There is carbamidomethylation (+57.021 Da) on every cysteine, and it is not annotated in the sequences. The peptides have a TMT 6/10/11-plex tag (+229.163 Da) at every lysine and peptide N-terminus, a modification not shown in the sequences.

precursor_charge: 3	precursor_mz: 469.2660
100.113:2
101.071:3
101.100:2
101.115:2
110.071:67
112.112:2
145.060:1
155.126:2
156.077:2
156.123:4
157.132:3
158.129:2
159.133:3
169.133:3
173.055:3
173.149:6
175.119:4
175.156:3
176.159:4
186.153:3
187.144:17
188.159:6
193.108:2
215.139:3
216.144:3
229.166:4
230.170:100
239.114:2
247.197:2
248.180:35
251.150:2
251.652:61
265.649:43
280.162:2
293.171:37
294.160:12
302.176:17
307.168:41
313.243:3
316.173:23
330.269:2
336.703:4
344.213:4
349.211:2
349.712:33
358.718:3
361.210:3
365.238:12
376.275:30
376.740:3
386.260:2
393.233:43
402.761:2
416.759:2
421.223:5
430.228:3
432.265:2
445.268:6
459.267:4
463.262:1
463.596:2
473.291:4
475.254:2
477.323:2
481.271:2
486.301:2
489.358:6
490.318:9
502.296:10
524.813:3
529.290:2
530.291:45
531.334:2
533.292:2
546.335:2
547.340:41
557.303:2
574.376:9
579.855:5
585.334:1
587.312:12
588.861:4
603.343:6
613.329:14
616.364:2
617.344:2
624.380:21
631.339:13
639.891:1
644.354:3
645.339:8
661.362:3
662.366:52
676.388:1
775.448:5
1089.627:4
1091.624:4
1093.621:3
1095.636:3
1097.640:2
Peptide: YHTIN[Deamidated]GNK [very strong, 99%]
PTMs: deamidation on N5 | Theoretical neutral mass: 1404.7767 Da | Precursor error: -0.4 ppm | Cleavages seen: 7 of 7 | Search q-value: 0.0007 | Order not shown by the fragments: none
Peak identities:
  110.071 H immonium
  145.060 int. N[Deamidated]G-CO
  173.055 int. N[Deamidated]G
  187.144 int. TI-CO
  215.139 int. TI
  230.170 cleaved tag
  239.114 int. HT
  265.649 b2²⁺
  307.168 b3-H2O²⁺
  316.173 b3²⁺
  365.238 a1
  376.275 y1
  393.233 b1
  421.223 b5-H2O²⁺
  430.228 b5²⁺
  463.262 p-H2O³⁺
  463.596 p-H2O³⁺ isotope
  473.291 y2-NH3
  490.318 y2
  502.296 a2
  530.291 b2
  547.340 y3
  603.343 a3
  613.329 b3-H2O
  631.339 b3
  644.354 y4-H2O
  645.339 y4-NH3
  662.366 y4
  775.448 y5

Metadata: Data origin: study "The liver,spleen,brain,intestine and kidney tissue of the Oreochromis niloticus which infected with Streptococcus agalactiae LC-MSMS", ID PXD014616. The specimen is from Oreochromis niloticus niloticus. Experimental condition: fraction: 10. Digestion: trypsin. Acquisition details: instrument Q Exactive, fragmentation HCD.